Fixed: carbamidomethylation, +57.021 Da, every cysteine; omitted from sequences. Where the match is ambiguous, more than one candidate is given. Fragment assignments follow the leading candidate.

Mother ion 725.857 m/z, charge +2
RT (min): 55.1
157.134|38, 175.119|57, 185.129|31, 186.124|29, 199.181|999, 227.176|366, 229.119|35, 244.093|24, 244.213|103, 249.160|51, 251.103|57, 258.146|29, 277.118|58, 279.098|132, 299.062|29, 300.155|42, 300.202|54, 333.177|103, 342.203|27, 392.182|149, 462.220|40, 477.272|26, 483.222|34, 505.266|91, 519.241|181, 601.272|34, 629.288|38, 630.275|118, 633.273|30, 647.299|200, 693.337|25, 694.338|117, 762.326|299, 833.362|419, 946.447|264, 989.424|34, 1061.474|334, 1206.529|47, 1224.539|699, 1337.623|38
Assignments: a2 199.181 | y11 1224.539 | y8 833.362 | b2 227.176 | y10 1061.474 | y7 762.326 | y9 946.447 | y6 647.299 | y5 519.241 | internal IYD 392.182 | internal YD 279.098 | y6-17 630.275 | y3 333.177 | b4 505.266 | internal YD-28 251.103 | y11-18 1206.529 | internal DLA 300.155 | y4 462.220 | y6-18 629.288 | y12 1337.623 | internal LA-28 157.134 | internal DL 229.119 | internal LA 185.129 | y2-18 258.146 | a4 477.272 | internal DQ 244.093
Interpretation: LIYDLADQGEGEK
Probability correct: 99%
Modifications: none | Chemical formula: C63H99N15O24 | Theoretical neutral mass: 1449.6987 Da | Explained intensity: 88% | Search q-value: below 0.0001 | Measured neutral mass: 1449.699 Da

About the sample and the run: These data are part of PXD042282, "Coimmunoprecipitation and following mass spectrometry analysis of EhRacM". The sample was prepared from Entamoeba histolytica HM-1:IMSS. The sample: strain: HM-1:IMSS; material: trophozoites; genotype: HA-EhRacM overexpression; treatment: DSP crosslinking; medium: BIS medium; extract: anti-HA co-immunoprecipitation eluate. The peptides result from digestion with trypsin. The mass spectrometer used for acquisition was Orbitrap Fusion Lumos.